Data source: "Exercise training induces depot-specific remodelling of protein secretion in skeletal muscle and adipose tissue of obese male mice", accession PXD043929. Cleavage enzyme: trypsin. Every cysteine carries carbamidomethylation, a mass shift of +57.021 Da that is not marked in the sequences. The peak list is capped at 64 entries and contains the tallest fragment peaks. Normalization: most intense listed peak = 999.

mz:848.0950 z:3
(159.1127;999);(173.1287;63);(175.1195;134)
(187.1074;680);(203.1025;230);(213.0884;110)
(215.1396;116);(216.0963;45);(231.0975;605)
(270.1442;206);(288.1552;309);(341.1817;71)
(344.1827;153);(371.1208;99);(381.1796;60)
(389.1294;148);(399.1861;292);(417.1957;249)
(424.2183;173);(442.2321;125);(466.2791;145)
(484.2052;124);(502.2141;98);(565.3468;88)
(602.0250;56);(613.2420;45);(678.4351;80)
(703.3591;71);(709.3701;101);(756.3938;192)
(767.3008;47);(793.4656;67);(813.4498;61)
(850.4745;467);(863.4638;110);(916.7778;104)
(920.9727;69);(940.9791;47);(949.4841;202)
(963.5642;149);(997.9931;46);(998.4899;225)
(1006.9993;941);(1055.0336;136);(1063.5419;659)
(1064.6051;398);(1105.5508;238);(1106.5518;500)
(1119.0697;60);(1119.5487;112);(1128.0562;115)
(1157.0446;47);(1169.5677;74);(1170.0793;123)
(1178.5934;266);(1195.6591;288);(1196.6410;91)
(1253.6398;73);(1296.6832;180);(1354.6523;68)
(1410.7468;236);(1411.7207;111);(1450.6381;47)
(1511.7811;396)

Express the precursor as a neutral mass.
2541.263 Da, where the mass equals 3 times (m/z − 1.00728).

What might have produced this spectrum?
SVTELN[+0.9840]GDTITNTMTLGDIVYKR (confidence 99%)

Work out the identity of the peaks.
159.11 = a2; 175.12 = y1; 187.11 = b2; 203.10 = internal TE-28; 213.09 = internal TE-18; 215.14 = internal TI; 216.10 = internal TN; 231.10 = internal TE; 270.14 = b3-18; 288.16 = b3; 344.18 = internal TEL; 389.13 = internal N[+0.9840]GDT; 399.19 = b4-18; 417.20 = b4; 466.28 = y3; 565.35 = y4; 678.44 = y5; 756.39 = y13^2; 793.47 = y6; 850.47 = y7; 863.46 = y15^2; 920.97 = y16^2; 940.98 = y17-17^2; 949.48 = y17^2; 963.56 = y8; 997.99 = y18-18^2; 998.49 = y18-17^2; 1007.00 = y18^2; 1055.03 = y19-17^2; 1063.54 = y19^2; 1064.61 = y9; 1119.07 = y20-18^2; 1119.55 = y20-17^2; 1128.06 = y20^2; 1169.57 = y21-18^2; 1170.08 = y21-17^2; 1178.59 = y21^2; 1195.66 = y10; 1296.68 = y11; 1410.75 = y12; 1511.78 = y13

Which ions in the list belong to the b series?
b2, b3 and b4.